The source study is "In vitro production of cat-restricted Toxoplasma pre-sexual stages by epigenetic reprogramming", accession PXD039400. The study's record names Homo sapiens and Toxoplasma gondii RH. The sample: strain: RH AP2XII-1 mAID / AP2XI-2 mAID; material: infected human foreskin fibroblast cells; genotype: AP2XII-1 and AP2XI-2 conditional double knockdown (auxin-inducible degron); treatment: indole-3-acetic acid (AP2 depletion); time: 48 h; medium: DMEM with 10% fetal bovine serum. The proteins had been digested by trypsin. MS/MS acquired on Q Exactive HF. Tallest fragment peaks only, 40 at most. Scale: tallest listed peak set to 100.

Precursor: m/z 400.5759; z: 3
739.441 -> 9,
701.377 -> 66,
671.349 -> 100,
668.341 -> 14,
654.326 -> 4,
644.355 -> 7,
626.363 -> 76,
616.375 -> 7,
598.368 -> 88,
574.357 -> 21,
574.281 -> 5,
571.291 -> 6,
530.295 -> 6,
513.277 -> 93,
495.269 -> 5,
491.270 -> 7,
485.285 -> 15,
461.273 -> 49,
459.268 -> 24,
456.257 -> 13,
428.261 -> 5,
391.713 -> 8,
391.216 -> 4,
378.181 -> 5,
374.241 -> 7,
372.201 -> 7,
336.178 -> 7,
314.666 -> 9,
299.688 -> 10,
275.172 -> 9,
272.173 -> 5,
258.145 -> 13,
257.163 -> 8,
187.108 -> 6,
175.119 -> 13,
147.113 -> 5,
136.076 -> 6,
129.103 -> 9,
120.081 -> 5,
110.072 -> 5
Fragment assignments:
147.113  y1
275.172  y2
374.241  y3
461.273  y4
574.357  y5
456.257  b4
513.277  b5
626.363  b6
739.441  b7
129.103  y1-H2O
257.163  y2-H2O
258.145  y2-NH3
495.269  b5-H2O
428.261  a4
485.285  a5
598.368  a6
Top hit: LRGEGILSVQK
Posterior probability: 0.99
Close rivals: none in contention
PTMs: none; Chemical formula: C52H94N16O16; Precursor mass error: +2.1 ppm; Bond coverage: 7 of 10; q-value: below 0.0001; Order not fixed by the main ion series: L1-E4